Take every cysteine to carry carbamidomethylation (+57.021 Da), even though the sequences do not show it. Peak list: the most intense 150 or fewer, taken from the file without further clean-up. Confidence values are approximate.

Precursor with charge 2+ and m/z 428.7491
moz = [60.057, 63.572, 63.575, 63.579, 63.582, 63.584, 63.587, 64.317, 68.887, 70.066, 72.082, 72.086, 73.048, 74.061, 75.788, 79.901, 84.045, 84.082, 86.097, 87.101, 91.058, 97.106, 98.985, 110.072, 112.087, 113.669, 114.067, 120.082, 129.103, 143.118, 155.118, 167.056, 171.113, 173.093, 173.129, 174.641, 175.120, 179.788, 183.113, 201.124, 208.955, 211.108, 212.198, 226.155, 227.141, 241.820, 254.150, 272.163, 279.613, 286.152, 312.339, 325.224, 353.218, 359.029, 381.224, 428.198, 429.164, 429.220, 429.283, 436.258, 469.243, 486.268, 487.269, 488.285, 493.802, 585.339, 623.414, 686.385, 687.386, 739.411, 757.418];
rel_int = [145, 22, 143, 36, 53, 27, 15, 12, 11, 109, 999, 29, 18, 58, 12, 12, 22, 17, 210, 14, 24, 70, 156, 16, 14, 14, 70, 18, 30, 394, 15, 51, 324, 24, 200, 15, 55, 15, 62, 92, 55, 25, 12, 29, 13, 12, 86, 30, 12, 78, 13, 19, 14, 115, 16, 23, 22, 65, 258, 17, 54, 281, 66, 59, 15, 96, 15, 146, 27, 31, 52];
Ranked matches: {"VATFR[Label:13C(6)15N(4)]SR[Label:13C(6)15N(4)]": "tentative"}
Precursor neutral mass: 855.484 Da
Annotated peaks:
m/z 72.082: immonium V
m/z 74.061: immonium T
m/z 120.082: immonium F
m/z 143.118: a2
m/z 171.113: b2
m/z 173.093: internal AT
m/z 254.150: b3-H2O
m/z 272.163: b3
m/z 486.268: internal ATFR[Label:13C(6)15N(4)]
m/z 487.269: internal ATFR[Label:13C(6)15N(4)]+i
m/z 585.339: b5
m/z 686.385: y5
m/z 687.386: y5+i
m/z 739.411: y6-H2O
m/z 757.418: y6

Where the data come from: Protease: trypsin. Fragmentation by HCD; spectra measured on Q Exactive Plus.